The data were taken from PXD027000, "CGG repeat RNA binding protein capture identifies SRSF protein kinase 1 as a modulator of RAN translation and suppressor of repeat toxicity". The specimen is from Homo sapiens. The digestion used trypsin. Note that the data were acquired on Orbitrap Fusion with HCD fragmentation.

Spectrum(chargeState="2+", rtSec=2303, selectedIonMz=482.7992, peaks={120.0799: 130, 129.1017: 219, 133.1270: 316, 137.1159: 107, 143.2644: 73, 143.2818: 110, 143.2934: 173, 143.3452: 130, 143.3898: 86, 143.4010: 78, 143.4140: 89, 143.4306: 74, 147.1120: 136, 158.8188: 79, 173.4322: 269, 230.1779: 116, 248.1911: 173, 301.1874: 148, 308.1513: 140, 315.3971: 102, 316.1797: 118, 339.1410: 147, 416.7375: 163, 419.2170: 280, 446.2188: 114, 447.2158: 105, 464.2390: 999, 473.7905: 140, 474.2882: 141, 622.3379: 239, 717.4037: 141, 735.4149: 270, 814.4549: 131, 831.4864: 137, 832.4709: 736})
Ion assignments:
248.1911  y2 +PK[Label:2H(4)]
622.3379  y6
735.4149  y7 +I
832.4709  y8 +P
416.7375  y8 2+
230.1779  b2 +K[Label:2H(4)]P
717.4037  b7
814.4549  b8 +P
133.1270  y1-H2O
473.7905  p-H2O 2+
474.2882  p-NH3 2+
Best candidate: K[Label:2H(4)]PIETGSPK[Label:2H(4)] 99%
Modified residues: a SILAC label on K1 and a SILAC label on K9 | Calculated monoisotopic mass: 963.5841 Da | Precursor mass error: -0.2 ppm | Share of listed intensity explained: 39% | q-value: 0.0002 | From protein: Serine/arginine-rich splicing factor 11 (SRSF11, Q05519) | Organism: Homo sapiens | Neutral mass: 963.584 Da | Order not fixed by the main ion series: E4-S7